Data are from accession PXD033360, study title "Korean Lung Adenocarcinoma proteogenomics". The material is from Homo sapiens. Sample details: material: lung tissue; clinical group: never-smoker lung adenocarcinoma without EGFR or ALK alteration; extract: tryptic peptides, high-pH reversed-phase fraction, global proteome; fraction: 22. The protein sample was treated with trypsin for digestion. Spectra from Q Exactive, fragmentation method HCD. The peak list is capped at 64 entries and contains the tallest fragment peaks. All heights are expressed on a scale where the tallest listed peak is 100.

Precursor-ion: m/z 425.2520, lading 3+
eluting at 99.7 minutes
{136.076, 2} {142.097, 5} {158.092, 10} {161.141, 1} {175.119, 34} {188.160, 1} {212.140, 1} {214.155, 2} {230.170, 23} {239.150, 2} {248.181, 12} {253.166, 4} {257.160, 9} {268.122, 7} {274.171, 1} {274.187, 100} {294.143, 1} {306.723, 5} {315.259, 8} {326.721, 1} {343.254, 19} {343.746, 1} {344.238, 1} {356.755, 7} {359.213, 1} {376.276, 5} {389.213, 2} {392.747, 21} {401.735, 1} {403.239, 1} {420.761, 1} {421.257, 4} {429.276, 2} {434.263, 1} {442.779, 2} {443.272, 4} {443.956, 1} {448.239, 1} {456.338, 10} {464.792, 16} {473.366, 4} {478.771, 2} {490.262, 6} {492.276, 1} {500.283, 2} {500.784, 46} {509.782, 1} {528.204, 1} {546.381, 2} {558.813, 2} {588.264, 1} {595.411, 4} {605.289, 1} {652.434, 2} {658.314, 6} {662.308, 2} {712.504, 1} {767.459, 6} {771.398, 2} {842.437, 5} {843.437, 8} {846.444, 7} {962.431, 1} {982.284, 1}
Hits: {"[TMT6plex]-LLRGDTDVR": "firm"}
Mods: a TMT 6/10/11-plex tag on the N-terminus
Chemical formula: C51[13C]4H97N16[15N]O17
Calculated mass: 1272.7353 Da
Precursor mass error: -0.9 ppm
Matched intensity: 71%
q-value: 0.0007
Protein match: Kunitz-type protease inhibitor 1 (SPINT1, O43278)
Protein positions: 191-199
Residues the ladder does not order: none
Peak assignments: 158.092 = y(1)-NH3, 175.119 = y(1), 230.170 = intact tag, 257.160 = y(2)-NH3, 274.187 = y(2), 294.143 = y(5)-H2O(2+), 306.723 = b(3)(2+), 315.259 = a(1), 326.721 = b(4)-NH3(2+), 343.254 = b(1), 389.213 = y(3), 392.747 = b(5)(2+), 434.263 = b(6)-H2O(2+), 443.272 = b(6)(2+), 456.338 = b(2), 490.262 = y(4), 492.276 = b(7)-NH3(2+), 500.784 = b(7)(2+), 588.264 = y(5)-NH3, 595.411 = b(3)-NH3, 605.289 = y(5), 652.434 = b(4)-NH3, 662.308 = y(6), 767.459 = b(5)-NH3